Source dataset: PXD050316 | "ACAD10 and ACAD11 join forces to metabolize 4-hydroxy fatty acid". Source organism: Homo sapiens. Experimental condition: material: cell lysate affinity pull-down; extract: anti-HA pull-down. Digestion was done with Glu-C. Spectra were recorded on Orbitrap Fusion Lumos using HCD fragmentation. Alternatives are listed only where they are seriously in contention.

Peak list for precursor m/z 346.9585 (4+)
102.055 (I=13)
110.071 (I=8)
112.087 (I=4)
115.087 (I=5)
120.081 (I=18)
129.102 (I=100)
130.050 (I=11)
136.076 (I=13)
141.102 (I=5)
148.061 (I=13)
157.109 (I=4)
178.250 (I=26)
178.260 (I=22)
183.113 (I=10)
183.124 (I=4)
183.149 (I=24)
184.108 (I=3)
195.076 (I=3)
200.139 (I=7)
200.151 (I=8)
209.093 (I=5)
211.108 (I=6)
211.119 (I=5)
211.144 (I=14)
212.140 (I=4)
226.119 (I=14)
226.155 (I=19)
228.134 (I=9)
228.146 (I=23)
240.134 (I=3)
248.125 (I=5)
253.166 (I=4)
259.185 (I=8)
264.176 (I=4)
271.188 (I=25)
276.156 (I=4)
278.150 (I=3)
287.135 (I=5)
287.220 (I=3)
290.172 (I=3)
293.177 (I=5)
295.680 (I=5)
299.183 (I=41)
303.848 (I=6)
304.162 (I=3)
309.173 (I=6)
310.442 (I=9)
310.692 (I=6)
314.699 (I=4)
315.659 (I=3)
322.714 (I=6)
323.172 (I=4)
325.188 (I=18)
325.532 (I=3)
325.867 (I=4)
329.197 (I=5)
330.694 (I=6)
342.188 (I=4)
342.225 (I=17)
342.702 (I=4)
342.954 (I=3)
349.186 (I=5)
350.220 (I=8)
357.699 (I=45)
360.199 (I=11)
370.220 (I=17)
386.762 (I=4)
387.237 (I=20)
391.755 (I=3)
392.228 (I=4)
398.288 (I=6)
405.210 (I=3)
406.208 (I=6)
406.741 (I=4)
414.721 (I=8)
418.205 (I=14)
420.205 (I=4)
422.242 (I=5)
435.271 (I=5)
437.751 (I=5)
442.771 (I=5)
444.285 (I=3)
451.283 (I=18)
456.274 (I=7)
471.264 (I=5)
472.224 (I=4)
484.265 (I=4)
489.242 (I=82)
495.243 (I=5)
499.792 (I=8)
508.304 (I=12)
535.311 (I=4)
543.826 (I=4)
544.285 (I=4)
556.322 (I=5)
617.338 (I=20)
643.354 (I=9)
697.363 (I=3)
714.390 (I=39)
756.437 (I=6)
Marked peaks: 148.061 (y(1)) | 405.210 (y(3)) | 330.694 (y(5) 2+) | 387.237 (y(6) 2+) | 451.283 (y(7) 2+) | 508.304 (y(8) 2+) | 543.826 (y(9) 2+) | 290.172 (y(10) 4+) | 228.146 (b(2)) | 299.183 (b(3)) | 370.220 (b(4)) | 484.265 (b(5)) | 130.050 (y(1)-H2O) | 544.285 (y(4)-NH3) | 643.354 (y(5)-NH3) | 756.437 (y(6)-NH3) | 442.771 (y(7)-NH3 2+) | 499.792 (y(8)-NH3 2+) | 535.311 (y(9)-NH3 2+) | 211.119 (b(2)-NH3) | 200.151 (a(2)) | 271.188 (a(3)) | 342.225 (a(4)) | 342.702 (precursor-NH3 4+) | 102.055 (imm(E)) | 112.087 (imm(R-NH3)) | 342.954 (precursor-NH3 4+ M+1)
Best candidate: RAAANKLVRRTE
Posterior probability: 99%
Modified residues: none; Calculated mass: 1383.8059 Da; Precursor mass error: -0.7 ppm; Backbone bonds with an ion: 8 of 11; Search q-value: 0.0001; Protein match: Myosin-10 (MYH10, P35580); Residues: 1837-1848; Organism: Homo sapiens